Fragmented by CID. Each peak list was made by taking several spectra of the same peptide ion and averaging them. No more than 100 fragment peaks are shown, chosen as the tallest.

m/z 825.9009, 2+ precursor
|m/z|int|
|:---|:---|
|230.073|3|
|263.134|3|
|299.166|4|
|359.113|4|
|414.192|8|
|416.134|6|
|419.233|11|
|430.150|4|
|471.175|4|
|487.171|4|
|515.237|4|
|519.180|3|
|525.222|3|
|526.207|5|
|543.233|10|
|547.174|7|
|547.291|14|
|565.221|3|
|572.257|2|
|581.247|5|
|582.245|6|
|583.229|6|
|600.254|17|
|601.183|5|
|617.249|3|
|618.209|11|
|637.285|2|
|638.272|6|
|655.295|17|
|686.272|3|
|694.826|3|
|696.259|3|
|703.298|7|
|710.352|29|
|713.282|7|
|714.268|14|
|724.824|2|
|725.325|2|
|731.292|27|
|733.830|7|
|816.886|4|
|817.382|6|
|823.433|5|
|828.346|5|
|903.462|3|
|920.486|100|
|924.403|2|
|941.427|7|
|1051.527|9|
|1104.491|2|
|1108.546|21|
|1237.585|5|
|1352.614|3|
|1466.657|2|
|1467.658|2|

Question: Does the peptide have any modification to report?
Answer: The answer is no.

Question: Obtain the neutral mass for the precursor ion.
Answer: The expression (m/z − 1.00728) × 2 evaluates to 1649.787 Da.

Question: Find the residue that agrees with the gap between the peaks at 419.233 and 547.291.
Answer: A difference of 128.058 is observed; it matches glutamine (Q), residue mass 128.059.

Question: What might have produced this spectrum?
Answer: AINDEGMPIYQRPF [firm, 99%]

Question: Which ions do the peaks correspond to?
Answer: {"920.486": "y7", "710.352": "y5", "731.292": "b7", "1108.546": "y9", "600.254": "b6", "547.291": "y4", "714.268": "b7-NH3", "419.233": "y3", "543.233": "b5", "1051.527": "y8", "414.192": "b4", "703.298": "a7", "733.830": "y12²⁺", "941.427": "b9", "713.282": "b7-H2O", "582.245": "b6-H2O", "817.382": "p-NH3²⁺", "416.134": "int(NDEG)", "583.229": "b6-NH3", "823.433": "y6", "1237.585": "y10", "526.207": "b5-NH3", "828.346": "b8", "359.113": "int(NDE)", "299.166": "b3", "515.237": "a5", "816.886": "p-H2O²⁺", "903.462": "y7-NH3", "1352.614": "y11", "263.134": "y2", "525.222": "b5-H2O", "230.073": "int(ND)", "694.826": "b12²⁺", "1467.658": "y12 iso1", "725.325": "y12-H2O²⁺ iso1", "1466.657": "y12", "572.257": "a6", "1104.491": "b10", "924.403": "b9-NH3", "724.824": "y12-H2O²⁺"}